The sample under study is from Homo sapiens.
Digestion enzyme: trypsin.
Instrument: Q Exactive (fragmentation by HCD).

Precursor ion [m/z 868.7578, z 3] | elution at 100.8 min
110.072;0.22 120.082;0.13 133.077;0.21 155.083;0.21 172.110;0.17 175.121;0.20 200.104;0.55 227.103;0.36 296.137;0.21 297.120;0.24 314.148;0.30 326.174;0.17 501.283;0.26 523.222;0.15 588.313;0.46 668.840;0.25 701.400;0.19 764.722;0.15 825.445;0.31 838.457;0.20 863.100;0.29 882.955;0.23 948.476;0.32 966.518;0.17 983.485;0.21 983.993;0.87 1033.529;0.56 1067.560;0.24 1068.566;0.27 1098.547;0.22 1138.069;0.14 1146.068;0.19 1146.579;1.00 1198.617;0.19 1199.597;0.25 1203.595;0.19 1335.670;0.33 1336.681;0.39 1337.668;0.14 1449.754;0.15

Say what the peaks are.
[(175.121, "y1 +R"), (501.283, "y4 +PTQ"), (588.313, "y5 +S"), (701.400, "y6 +I"), (838.457, "y7 +H"), (966.518, "y8 +Q"), (1067.560, "y9 +T"), (1198.617, "y10 +M"), (1335.670, "y11 +H"), (983.485, "y17^2"), (1146.068, "y20^2 +PEV"), (200.104, "b2 +QA"), (314.148, "b3 +N"), (296.137, "b3-H2O"), (297.120, "b3-NH3"), (523.222, "b5-NH3"), (172.110, "a2"), (863.100, "precursor-NH3^3"), (227.103, "internal PE"), (326.174, "internal PEV"), (110.072, "immonium H"), (1068.566, "y9 13C"), (1336.681, "y11 13C")]

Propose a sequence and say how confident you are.
QANPEVAMDSIIHMTQHISPTQR (prob. 99%)

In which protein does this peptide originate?
Acetyl-CoA carboxylase 1 (ACACA, Q13085), residues 2309 to 2331.